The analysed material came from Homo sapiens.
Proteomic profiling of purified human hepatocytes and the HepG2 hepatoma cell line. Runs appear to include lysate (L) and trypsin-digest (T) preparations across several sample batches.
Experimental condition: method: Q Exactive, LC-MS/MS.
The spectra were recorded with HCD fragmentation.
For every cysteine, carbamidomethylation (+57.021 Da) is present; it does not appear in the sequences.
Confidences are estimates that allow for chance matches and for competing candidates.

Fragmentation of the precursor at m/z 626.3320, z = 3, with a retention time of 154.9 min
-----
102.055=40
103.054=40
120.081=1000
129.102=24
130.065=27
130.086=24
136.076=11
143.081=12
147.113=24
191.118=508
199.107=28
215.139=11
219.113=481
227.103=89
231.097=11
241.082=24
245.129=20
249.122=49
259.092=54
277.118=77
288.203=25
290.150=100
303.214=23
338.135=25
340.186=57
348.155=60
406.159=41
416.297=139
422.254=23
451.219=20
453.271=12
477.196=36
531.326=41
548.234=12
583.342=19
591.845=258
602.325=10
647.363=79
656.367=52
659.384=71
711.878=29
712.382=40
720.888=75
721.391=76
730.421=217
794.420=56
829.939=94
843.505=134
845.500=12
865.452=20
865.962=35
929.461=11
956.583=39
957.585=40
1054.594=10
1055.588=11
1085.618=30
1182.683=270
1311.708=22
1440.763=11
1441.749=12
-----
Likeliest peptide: FAAFEEPELLAQDIRK
Estimated confidence: 99%
PTMs: none
Formula: C86H133N21O26
Monoisotopic mass: 1875.9731 Da
Protein match: Epoxide hydrolase 1 (EPHX1, P07099)
Location: 432-447
Protein's organism: Homo sapiens
Measured neutral mass: 1875.974 Da
Stretches of unproven order: P7-E8
Annotated peaks: immonium E = 102.055 | immonium F = 120.081 | y1-18 = 129.102 | y1-17 = 130.086 | internal-AA = 143.081 | y1 = 147.113 | a2 = 191.118 | internal-EP-28 = 199.107 | b2 = 219.113 | internal-EP = 227.103 | internal-EE-28 = 231.097 | internal-EE-18 = 241.082 | internal-FE-28 = 249.122 | internal-EE = 259.092 | internal-FE = 277.118 | b3 = 290.150 | y2 = 303.214 | internal-PEL = 340.186 | internal-AFE = 348.155 | internal-FEE = 406.159 | y3 = 416.297 | y7^2+ = 422.254 | internal-PELL = 453.271 | internal-AFEE = 477.196 | y4 = 531.326 | y10^2+ = 591.845 | y11-18^2+ = 647.363 | y11^2+ = 656.367 | y5 = 659.384 | y12-18^2+ = 711.878 | y12-18^2+ isotope = 712.382 | y12^2+ = 720.888 | y12^2+ isotope = 721.391 | y6 = 730.421 | y13^2+ = 794.420 | y14^2+ = 829.939 | y7 = 843.505 | y15^2+ = 865.452 | y8 = 956.583 | y8 isotope = 957.585 | y10 = 1182.683 | y12 = 1440.763